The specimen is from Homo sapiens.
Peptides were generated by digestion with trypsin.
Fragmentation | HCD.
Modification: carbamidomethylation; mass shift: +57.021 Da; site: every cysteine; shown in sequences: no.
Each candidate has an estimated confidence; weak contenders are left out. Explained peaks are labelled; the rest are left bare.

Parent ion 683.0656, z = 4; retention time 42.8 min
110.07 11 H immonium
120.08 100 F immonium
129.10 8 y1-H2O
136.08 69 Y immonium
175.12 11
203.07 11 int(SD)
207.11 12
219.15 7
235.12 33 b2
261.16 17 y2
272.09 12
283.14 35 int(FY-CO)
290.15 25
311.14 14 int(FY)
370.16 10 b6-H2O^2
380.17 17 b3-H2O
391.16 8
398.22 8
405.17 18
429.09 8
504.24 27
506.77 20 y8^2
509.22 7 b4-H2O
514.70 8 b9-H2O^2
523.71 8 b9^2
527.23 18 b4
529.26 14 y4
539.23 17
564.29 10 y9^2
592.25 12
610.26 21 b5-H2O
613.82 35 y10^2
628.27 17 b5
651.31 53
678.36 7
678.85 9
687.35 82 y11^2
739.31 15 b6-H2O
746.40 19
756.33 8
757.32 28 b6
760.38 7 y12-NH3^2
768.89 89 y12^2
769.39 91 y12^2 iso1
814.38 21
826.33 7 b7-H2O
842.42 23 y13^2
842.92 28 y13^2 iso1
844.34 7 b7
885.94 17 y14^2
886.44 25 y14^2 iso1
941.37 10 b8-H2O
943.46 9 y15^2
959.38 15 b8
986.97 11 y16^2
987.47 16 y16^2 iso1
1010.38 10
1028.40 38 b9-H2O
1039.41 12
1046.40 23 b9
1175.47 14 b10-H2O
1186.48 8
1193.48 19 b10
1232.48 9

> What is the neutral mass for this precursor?
The m/z less the proton mass (1.00728), all multiplied by 4, is 2728.233 Da.

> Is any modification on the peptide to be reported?
Yes, this peptide has deamidation on Q6.

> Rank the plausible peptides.
HPYETQ(deam)SDSFYFVDDRLVMHNK
ID confidence: very strong

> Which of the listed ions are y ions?
y2, y4, y8, y9, y10, y11, y12, y13, y14, y15 and y16.